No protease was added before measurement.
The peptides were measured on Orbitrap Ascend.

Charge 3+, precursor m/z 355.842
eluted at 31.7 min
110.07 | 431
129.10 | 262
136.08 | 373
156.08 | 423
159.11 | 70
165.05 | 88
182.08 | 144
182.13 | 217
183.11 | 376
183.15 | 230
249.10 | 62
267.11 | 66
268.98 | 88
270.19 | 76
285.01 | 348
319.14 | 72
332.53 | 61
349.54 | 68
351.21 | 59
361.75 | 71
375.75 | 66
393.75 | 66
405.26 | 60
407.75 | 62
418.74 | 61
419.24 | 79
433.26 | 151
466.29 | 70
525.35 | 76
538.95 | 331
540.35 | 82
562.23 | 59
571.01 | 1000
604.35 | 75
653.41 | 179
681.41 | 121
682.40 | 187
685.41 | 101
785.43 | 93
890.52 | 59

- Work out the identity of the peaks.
  - 182.08: y1+ +Y
- 319.14: y2+ +H
- 562.23: y5+ +GGE
- 270.19: b2+ +RI
- 433.26: b3+ +Y
- 405.26: a3+
- 110.07: immonium H
- 136.08: immonium Y

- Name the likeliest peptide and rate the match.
  RIYAGGEHY
Probability: 99%